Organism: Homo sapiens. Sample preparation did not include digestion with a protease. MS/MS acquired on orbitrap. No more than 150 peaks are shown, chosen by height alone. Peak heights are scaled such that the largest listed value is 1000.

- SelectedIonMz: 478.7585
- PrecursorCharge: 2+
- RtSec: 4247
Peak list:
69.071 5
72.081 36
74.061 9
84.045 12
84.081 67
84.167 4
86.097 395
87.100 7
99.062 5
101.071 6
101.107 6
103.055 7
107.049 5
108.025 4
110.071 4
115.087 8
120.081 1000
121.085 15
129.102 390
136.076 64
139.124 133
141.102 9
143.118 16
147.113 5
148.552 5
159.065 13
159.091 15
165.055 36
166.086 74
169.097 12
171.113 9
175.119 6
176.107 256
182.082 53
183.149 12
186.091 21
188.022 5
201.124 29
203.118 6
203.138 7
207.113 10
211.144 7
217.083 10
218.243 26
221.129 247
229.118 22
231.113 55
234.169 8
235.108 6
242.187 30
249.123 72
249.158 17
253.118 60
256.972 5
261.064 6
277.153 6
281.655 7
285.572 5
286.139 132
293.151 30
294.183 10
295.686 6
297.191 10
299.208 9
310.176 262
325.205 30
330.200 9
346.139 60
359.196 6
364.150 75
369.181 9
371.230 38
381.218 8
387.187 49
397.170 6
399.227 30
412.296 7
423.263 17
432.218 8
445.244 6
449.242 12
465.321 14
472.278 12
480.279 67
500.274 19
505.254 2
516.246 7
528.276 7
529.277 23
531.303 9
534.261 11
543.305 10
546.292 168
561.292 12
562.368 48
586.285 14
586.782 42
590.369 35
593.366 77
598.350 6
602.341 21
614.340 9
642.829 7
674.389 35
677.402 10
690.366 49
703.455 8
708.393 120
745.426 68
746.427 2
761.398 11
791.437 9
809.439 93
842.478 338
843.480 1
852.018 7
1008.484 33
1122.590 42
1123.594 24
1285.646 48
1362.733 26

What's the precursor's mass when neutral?
By the relation M = (m/z − 1.00728) × 2, M is 955.502 Da.

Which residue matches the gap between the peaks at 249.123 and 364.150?
gap=115.027; residue=aspartate (D); residue mass=115.027

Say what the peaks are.
  182.082 y1 +Y
  310.176 y2 +K
  423.263 y3 +I
  593.366 y5 +IG
  297.191 y5²⁺
  708.393 y6 +D
  809.439 y7 +T
  249.123 b2 +FT
  364.150 b3 +D
  534.261 b5 +IG
  293.151 y2-NH3
  791.437 y7-H2O
  231.113 b2-H2O
  346.139 b3-H2O
  516.246 b5-H2O
  221.129 a2
  143.118 internal IG-CO
  171.113 internal IG
  201.124 internal DI-CO
  217.083 internal TD
  229.118 internal DI
  242.187 internal IK
  286.139 internal DIG
  299.208 internal GIK
  387.187 internal TDIG
  399.227 internal DIGI
  74.061 T immonium
  84.081 K-NH3 immonium
  86.097 L/I immonium
  101.107 K immonium
  120.081 F immonium
  136.076 Y immonium
  87.100 L/I immonium 13C
  121.085 F immonium 13C

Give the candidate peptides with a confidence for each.
* FTDIGIKY, 0.99